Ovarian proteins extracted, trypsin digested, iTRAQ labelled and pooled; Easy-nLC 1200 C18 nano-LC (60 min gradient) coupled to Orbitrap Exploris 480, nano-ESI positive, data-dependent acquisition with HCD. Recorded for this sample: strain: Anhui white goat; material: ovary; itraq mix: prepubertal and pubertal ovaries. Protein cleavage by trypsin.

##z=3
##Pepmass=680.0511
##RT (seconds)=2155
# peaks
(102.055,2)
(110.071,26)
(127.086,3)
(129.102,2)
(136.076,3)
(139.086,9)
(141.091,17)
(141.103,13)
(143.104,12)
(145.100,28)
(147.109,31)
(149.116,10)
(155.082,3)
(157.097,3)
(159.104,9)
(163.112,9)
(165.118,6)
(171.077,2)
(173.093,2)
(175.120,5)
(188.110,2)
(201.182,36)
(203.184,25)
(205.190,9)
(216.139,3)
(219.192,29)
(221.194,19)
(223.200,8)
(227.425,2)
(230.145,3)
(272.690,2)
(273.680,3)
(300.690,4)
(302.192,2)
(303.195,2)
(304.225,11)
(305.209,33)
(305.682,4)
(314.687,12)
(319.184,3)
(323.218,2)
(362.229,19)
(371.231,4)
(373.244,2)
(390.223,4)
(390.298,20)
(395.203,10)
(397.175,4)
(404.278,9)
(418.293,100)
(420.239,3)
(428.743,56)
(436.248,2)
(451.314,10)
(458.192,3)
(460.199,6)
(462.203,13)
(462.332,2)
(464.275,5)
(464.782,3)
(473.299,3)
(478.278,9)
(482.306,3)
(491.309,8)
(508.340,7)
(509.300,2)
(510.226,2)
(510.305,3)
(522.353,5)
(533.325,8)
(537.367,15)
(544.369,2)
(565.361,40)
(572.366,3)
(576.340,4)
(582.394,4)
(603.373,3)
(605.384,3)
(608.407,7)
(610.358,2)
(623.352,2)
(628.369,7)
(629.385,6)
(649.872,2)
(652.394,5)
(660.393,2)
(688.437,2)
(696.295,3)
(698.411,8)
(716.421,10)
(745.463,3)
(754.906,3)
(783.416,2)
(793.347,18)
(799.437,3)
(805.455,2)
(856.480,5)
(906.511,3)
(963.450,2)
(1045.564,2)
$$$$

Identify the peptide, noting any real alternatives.
(itraq8)-VSHIDVITAEM(ox)AK(itraq8) - 0.99

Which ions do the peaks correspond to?
451.314,y1
522.353,y2
404.278,b1
491.309,b2
628.369,b3
314.687,b3++
371.231,b4++
856.480,b5
428.743,b5++
478.278,b6++
906.511,y6-CH4SO
473.299,b2-H2O
610.358,b3-H2O
305.682,b3-H2O++
362.229,b4-H2O++
576.340,b8-H2O++
102.055,imm E
110.071,imm H
305.209,intact tag